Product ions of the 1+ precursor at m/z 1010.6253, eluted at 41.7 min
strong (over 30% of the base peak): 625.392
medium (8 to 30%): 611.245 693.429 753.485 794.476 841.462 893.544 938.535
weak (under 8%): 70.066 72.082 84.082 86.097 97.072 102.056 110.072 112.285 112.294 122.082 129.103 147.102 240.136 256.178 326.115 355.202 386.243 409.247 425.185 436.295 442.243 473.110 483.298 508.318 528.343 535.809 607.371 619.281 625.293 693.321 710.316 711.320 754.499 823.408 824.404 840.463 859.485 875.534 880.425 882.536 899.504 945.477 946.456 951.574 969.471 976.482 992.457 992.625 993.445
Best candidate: KEKPPITVV, 99%
Mods: none
Monoisotopic mass: 1009.6172 Da
Mass error: +0.8 ppm
Share of listed intensity explained: 57%
Bonds covered: 7 of 8
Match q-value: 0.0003
Residues the ladder does not order: P5-I6
Peak annotations: 625.392 (y6); 893.544 (b8); 753.485 (y7); 693.429 (b6); 794.476 (b7); 84.082 (immonium K-NH3); 882.536 (y8); 483.298 (b4); 86.097 (immonium L/I); 992.625 (prec-H2O); 409.247 (internal PPIT); 528.343 (y5); 386.243 (b3); 875.534 (b8-H2O); 70.066 (immonium P); 436.295 (internal KPPI); 72.082 (immonium V); 102.056 (immonium E)

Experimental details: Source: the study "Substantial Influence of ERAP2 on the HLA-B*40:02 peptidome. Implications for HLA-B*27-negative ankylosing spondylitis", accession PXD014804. The sample material stems from Homo sapiens. Conditions of this sample: strain: HMy2.C1R transfected with HLA-B*40:02; material: B lymphoblastoid cells; extract: HLA class I-bound peptides (W6/32 immunoaffinity, acid elution). The peptides were not produced by a protease digestion step. Peptides were fragmented with HCD and the spectra were recorded on Q Exactive.